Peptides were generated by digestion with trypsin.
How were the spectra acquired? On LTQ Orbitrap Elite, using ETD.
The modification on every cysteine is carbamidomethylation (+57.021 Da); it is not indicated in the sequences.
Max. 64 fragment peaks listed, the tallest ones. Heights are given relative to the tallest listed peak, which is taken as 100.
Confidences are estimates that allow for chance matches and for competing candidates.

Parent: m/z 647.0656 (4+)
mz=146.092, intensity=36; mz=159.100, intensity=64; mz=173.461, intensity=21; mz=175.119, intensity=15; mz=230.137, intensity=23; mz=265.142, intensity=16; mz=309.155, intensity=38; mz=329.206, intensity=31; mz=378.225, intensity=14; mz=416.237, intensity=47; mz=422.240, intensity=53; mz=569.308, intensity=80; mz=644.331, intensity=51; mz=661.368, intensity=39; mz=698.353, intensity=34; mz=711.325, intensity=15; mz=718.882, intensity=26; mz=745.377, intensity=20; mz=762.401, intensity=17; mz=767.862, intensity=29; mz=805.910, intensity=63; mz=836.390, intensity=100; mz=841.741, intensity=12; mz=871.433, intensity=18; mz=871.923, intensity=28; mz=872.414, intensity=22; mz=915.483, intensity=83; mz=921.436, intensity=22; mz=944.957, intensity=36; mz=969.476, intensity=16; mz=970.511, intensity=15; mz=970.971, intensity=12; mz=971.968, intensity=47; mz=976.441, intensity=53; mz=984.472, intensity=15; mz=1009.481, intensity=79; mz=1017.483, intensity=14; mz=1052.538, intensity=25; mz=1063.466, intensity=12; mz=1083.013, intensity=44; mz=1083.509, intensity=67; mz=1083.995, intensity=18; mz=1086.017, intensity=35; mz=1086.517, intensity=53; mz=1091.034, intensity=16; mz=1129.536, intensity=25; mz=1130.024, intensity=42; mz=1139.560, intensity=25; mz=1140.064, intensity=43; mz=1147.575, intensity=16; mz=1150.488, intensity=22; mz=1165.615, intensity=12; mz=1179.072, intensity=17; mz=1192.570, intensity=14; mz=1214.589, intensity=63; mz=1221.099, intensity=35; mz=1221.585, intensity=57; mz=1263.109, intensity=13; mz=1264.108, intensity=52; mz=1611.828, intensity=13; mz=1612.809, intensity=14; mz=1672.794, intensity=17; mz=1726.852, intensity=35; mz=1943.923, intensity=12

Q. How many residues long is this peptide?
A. The peptide has 22 residues.

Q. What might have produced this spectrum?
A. QYIFEYDSSDRLHAVTMPSVAR [high, 99%]

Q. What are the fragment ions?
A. 146.092 is c1 | 159.100 is z1 | 175.119 is y1 | 230.137 is z2 | 309.155 is c2 | 329.206 is z3 | 416.237 is z4 | 422.240 is c3 | 569.308 is c4 | 644.331 is z6 | 661.368 is z12++ | 698.353 is c5 | 711.325 is c11++ | 718.882 is z13++ | 745.377 is z7 | 762.401 is z14++ | 767.862 is c12++ | 805.910 is z15++ | 836.390 is c13++ | 915.483 is z9 | 921.436 is c15++ | 944.957 is z17++ | 971.968 is c16++ | 976.441 is c7 | 1009.481 is z18++ | 1052.538 is z10 | 1063.466 is c8 | 1083.013 is z19++ | 1083.509 is z19++ M+1 | 1086.017 is c18++ | 1086.517 is c18++ M+1 | 1129.536 is c19++ | 1139.560 is z20++ | 1140.064 is z20++ M+1 | 1165.615 is z11 | 1179.072 is c20++ | 1214.589 is c21++ | 1221.099 is z21++ | 1611.828 is z15+H | 1726.852 is z16+H

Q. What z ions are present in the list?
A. z1, z2, z3, z4, z6, z7, z9, z10, z11, z12, z13, z14, z15, z17, z18, z19, z20 and z21.

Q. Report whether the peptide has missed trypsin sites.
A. missed=1; after R11.